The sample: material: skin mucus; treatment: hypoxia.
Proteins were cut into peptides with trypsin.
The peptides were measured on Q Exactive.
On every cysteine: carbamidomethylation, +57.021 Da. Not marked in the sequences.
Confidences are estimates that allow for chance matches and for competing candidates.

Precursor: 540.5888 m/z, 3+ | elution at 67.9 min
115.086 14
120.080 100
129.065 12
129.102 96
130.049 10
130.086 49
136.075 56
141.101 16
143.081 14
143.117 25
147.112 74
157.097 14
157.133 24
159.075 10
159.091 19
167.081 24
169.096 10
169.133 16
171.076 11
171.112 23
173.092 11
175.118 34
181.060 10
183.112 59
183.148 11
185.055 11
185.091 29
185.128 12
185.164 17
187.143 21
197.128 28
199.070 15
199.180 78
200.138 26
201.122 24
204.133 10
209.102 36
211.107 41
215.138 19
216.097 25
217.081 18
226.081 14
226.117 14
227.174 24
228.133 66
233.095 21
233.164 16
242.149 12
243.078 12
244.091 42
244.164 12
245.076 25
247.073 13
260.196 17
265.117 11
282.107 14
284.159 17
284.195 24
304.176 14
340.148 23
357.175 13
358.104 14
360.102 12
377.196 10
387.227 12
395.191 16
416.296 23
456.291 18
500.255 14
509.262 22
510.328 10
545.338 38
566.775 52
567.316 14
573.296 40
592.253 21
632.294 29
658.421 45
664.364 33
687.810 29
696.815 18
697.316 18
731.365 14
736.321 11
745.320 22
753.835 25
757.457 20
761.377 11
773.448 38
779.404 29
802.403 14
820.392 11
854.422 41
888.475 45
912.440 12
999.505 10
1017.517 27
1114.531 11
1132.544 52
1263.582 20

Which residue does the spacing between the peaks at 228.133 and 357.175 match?
Gap 129.042: glutamate (E), residue mass 129.043.

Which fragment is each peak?
147.112 [y1]; 260.196 [y2]; 416.296 [y3]; 545.338 [y4]; 658.421 [y5]; 773.448 [y6]; 387.227 [y6²⁺]; 888.475 [y7]; 1017.517 [y8]; 509.262 [y8²⁺]; 1132.544 [y9]; 566.775 [y9²⁺]; 1263.582 [y10]; 632.294 [y10²⁺]; 696.815 [y11²⁺]; 753.835 [y12²⁺]; 228.133 [b2]; 357.175 [b3]; 129.102 [y1-H2O]; 130.086 [y1-NH3]; 999.505 [y8-H2O]; 500.255 [y8-H2O²⁺]; 1114.531 [y9-H2O]; 687.810 [y11-H2O²⁺]; 745.320 [y12-NH3²⁺]; 211.107 [b2-NH3]; 340.148 [b3-NH3]; 200.138 [a2]; 360.102 [DED internal]; 697.316 [y11²⁺ M+1]

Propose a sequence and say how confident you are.
1) LNEMDEDDLERLK - 99%

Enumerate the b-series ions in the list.
b2 and b3.

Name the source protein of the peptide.
Thioredoxin domain-containing protein 9 (TXNDC9, A0A671XRU4), residues 31 to 43.

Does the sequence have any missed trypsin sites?
Missed cleavage count: 1; located after R11.